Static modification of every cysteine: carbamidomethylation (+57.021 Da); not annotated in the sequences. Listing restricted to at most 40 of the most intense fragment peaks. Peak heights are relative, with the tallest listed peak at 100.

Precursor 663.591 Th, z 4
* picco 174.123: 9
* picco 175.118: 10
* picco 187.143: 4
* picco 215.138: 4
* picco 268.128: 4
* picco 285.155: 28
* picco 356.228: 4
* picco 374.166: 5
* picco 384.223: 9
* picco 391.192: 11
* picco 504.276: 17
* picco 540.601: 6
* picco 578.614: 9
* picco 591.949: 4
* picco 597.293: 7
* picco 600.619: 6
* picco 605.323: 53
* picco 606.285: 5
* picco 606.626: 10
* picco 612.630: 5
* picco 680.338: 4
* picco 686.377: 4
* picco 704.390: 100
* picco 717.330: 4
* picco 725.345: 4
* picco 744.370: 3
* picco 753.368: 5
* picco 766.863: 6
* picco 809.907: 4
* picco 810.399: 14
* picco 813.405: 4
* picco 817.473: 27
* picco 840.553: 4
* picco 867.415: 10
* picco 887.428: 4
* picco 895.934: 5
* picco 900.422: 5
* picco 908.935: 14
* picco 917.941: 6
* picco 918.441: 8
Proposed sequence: [Formyl]-KQVSDGVAHIHASFNNTIVTITDR (moderate, 80%) / K[Formyl]QVSDGVAHIHASFNNTIVTITDR (very low, 10%)
Peak assignments for the leading candidate: 175.12 is y1; 391.19 is y3; 504.28 is y4; 605.32 is y5; 704.39 is y6; 817.47 is y7; 285.16 is b2; 384.22 is b3; 813.41 is b8; 753.37 is b14^2; 810.40 is b15^2; 540.60 is b15^3; 867.42 is b16^2; 578.61 is b16^3; 917.94 is b17^2; 374.17 is y3-17; 686.38 is y6-18; 268.13 is b2-17; 725.35 is b7-17; 744.37 is b14-18^2; 908.94 is b17-18^2; 356.23 is a3; 187.14 is int(TI-28); 215.14 is int(TI); 918.44 is b17^2 iso1

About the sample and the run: Digestion of the proteins employed trypsin. Spectra from Orbitrap Fusion Lumos, fragmentation method HCD.